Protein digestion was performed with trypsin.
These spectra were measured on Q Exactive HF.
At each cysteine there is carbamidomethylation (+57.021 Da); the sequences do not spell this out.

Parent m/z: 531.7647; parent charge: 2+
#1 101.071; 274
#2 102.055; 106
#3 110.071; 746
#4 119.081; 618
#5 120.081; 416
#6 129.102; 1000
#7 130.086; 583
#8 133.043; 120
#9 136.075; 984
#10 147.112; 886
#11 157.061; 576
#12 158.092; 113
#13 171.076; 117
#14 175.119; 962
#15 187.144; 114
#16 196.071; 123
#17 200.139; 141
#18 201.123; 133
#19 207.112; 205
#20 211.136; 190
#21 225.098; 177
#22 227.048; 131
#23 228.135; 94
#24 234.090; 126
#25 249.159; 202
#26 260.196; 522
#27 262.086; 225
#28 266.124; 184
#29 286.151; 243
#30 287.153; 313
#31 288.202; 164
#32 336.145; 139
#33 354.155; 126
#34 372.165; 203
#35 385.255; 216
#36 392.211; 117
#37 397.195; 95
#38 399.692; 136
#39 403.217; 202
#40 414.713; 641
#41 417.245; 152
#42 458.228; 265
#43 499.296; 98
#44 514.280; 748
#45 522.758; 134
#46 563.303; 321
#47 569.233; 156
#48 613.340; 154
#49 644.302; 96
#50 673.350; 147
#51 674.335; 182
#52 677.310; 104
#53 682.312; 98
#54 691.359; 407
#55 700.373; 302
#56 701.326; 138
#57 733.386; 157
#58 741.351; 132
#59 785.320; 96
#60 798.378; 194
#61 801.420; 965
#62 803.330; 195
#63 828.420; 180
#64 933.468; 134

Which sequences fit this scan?
FSHQSSELK
Match confidence: high
Alternative assignments: none

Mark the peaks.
{"101.07": "Imm-Q", "102.06": "Imm-E", "110.07": "Imm-H", "120.08": "Imm-F", "129.10": "y1-H2O+", "130.09": "y1-NH3+", "147.11": "y1+", "207.11": "a2+", "260.20": "y2+", "354.16": "b3-H2O+", "372.17": "b3+", "414.71": "y7++", "458.23": "y8++", "522.76": "prec-H2O++", "563.30": "y5+", "673.35": "y6-H2O+", "674.34": "y6-NH3+", "691.36": "y6+", "785.32": "b7-H2O+", "803.33": "b7+", "828.42": "y7+"}

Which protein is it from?
S-formylglutathione hydrolase (LOC116303122, A0A6P8IPS6, Actinia tenebrosa), residues 19 to 27.